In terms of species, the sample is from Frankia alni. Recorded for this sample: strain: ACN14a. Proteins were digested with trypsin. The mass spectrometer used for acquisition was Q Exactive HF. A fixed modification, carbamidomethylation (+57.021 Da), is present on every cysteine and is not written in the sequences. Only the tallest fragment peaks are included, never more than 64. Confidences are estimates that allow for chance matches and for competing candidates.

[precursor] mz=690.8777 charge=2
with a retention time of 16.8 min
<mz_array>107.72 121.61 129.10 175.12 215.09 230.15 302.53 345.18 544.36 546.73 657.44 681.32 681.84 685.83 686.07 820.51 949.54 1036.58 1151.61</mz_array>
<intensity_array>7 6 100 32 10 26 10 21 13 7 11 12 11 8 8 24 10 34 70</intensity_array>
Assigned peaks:
ion	m/z
y1	175.12
b2	230.15
b3	345.18
y4	544.36
y5	657.44
y6	820.51
y7	949.54
y8	1036.58
y9	1151.61
Interpretation: TKDSEYLLQKR
P(correct): 0.99
Modified residues: none | Formula: C60H101N17O20 | Calculated mass: 1379.7409 Da | Error: -0.0 ppm | Matched intensity: 57% | Bonds covered: 7 of 10 | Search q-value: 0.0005 | Protein: Small ribosomal subunit protein uS4 (rpsD, Q0RRP4) | Residues: 48-58 | Measured neutral mass: 1379.741 Da | Order taken from the database: T1-K2, L8-K10